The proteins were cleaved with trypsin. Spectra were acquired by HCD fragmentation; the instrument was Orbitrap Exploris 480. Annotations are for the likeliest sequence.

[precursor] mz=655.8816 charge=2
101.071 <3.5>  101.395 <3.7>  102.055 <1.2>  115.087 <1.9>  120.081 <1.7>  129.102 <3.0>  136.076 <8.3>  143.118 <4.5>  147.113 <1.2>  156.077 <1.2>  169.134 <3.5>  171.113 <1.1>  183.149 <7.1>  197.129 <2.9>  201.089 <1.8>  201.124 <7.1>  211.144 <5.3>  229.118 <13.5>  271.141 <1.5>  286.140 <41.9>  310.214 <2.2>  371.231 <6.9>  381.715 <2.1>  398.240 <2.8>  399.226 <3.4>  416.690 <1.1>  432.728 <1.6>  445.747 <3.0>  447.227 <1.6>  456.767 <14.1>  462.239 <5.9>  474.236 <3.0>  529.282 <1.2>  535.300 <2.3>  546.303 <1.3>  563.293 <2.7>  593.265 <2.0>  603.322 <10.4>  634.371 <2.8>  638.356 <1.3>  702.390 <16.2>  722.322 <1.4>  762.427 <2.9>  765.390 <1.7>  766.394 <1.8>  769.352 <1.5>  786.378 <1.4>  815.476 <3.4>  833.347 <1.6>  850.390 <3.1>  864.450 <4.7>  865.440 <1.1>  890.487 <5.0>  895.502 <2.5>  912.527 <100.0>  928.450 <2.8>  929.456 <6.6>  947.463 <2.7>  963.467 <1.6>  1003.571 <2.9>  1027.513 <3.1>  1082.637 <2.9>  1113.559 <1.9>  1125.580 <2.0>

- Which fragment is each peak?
  546.303 is y5, 603.322 is y6, 702.390 is y7, 815.476 is y8, 912.527 is y9, 456.767 is y9++, 1082.637 is y11, 229.118 is b2, 286.140 is b3, 399.226 is b4, 895.502 is y9-NH3, 201.124 is a2, 371.231 is a4, 143.118 is internal-LG-CO, 171.113 is internal-LG, 183.149 is internal-IP-CO, 211.144 is internal-IP, 310.214 is internal-PIV

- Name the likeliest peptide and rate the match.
  DLGIPIVGVNTGR (90%)
Apparently also in the isolation window: AAQTLRDDLELVNGVYPEFSKEK [z=4] - 147.113 is y1, 271.141 is b3, 638.356 is y5, 864.450 is y7, 1027.513 is y8, 1113.559 is b10